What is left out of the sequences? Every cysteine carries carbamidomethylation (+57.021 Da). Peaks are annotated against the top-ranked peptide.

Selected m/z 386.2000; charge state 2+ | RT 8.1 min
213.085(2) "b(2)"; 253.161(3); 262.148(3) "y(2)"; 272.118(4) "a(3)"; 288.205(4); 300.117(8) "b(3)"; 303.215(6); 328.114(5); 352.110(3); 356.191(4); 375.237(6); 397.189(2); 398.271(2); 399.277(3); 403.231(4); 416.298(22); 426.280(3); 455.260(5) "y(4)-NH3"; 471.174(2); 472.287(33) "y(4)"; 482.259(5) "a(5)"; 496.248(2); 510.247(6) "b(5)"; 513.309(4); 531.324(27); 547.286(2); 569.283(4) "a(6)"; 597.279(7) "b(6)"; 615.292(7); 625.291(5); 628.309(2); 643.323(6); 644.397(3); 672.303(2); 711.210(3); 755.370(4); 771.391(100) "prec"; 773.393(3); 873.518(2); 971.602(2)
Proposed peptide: (fo)-SPSLPSR
Certainty: 70%
Other contenders: DPGVLDR, 5%
Another sequence also explains some of the peaks.

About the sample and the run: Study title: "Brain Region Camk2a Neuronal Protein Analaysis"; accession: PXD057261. Organism(s): Mus musculus. Camk2a+ excitatory neurons in mice were labelled in vivo with a cell-type-specific BONCAT tool (mutant PheRS expressed under Camk2a-Cre), brain regions were dissected, and labelled nascent proteins were enriched and analysed by LC-MS. These runs compare cortex from a BONCAT transgenic mouse with a wild-type background control to identify labelled neuronal proteins. The sample: extract: BONCAT-labelled protein enrichment (DBCO beads). Protein cleavage by trypsin. Instrument for these spectra: timsTOF Pro.